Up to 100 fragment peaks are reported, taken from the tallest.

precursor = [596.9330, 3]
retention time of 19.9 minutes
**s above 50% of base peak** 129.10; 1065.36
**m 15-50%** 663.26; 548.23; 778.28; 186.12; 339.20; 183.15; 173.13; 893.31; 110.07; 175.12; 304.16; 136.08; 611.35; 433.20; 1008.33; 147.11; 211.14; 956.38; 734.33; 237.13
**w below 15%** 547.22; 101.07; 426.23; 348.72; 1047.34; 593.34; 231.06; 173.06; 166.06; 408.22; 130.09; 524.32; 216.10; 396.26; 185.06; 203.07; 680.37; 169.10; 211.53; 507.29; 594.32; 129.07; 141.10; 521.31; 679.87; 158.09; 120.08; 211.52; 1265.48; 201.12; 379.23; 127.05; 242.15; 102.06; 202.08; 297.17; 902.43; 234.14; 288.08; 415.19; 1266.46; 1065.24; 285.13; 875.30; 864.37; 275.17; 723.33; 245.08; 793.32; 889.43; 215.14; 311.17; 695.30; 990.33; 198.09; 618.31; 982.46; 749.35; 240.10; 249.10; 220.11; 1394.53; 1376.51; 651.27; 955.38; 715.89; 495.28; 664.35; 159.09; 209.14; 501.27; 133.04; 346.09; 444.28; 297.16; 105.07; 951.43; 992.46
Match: GKPIQSIGDDDDDEER, confident, 98%
Elemental formula: C71H113N21O33
Precursor mass error: -2.1 ppm
Backbone bonds with an ion: 13 of 15
Source protein: Band 4.1-like protein 1 (LOC116288924, A0A6P8HGD4)
Peak labels: 1065.36 (y9); 663.26 (y5); 548.23 (y4); 778.28 (y6); 186.12 (b2); 339.20 (internal PIQ); 183.15 (internal PI-CO); 173.13 (internal SI-CO); 893.31 (y7); 175.12 (y1); 304.16 (y2); 611.35 (b6); 433.20 (y3); 1008.33 (y8); 211.14 (internal PI); 101.07 (immonium Q); 426.23 (internal PIQS); 1047.34 (y9-H2O); 593.34 (b6-H2O); 231.06 (internal DD); 173.06 (internal GD); 524.32 (b5); 216.10 (internal QS); 396.26 (b4); 203.07 (internal DD-CO); 169.10 (b2-NH3); 507.29 (b5-NH3); 594.32 (b6-NH3); 158.09 (y1-NH3); 1265.48 (y11); 201.12 (internal SI); 379.23 (b4-NH3); 242.15 (internal IQ); 102.06 (immonium E); 297.17 (b6-H2O²⁺); 288.08 (internal GDD); 415.19 (y3-H2O); 875.30 (y7-H2O); 245.08 (internal DE); 990.33 (y8-H2O); 198.09 (internal QS-H2O); 1376.51 (y12-NH3); 346.09 (internal DDD)

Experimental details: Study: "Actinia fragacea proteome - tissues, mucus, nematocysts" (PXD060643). Sample organism: Actinia fragacea. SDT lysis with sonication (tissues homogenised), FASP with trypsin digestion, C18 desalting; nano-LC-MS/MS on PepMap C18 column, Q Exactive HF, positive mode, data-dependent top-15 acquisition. Conditions of this sample: material: nematocysts; extract: SDT buffer protein extract, trypsin digest. Proteins were cut into peptides with trypsin. Measurements were performed with Q Exactive HF as the instrument.